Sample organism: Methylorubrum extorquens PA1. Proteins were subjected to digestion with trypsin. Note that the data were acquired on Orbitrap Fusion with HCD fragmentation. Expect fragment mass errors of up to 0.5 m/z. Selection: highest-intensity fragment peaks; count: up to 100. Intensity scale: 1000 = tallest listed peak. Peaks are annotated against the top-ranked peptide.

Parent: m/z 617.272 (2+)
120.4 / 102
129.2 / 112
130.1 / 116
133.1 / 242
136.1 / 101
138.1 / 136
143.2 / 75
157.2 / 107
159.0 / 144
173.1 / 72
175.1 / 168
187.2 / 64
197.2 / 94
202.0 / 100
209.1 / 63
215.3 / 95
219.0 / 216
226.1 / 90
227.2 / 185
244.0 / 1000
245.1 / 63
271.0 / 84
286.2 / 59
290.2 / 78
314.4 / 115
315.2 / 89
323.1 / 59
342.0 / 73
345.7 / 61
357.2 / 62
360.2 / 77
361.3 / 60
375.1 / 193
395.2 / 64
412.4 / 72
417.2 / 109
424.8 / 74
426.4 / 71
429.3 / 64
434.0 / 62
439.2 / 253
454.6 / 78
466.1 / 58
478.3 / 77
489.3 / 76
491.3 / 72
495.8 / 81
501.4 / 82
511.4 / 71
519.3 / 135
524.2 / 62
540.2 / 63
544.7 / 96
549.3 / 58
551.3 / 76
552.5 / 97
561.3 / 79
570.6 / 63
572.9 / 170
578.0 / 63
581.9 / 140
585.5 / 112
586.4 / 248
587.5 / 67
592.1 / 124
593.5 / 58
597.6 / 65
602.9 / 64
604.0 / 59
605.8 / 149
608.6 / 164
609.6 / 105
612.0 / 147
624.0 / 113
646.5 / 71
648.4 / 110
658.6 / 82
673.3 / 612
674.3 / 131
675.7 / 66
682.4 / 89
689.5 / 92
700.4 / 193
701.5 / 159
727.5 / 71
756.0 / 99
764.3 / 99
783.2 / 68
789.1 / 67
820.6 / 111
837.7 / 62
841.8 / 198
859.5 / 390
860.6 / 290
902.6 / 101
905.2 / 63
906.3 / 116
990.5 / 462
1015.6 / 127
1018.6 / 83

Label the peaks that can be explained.
y1 175.1
y3 439.2
y4 586.4
y5 673.3
y6 859.5
y7 990.5
y7²⁺ 495.8
b2 244.0
b3 375.1
b4 561.3
b5 648.4
b2-H2O 226.1
b2-NH3 227.2
b3-H2O 357.2
p-H2O²⁺ 608.6
immonium Y 136.1
immonium W 159.0
y4 isotope 587.5
y5 isotope 674.3

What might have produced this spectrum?
DQMWSFTYR
Probability: 99%

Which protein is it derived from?
Xanthine dehydrogenase family protein molybdopterin-binding subunit (KEC54_04175, A0AAX3WJ25), residues 284 to 292 (other genes whose proteins hold it: 1).

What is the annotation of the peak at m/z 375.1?
Peak at m/z 375.1, assigned b3: the first 3 residues (DQM), charge 1+.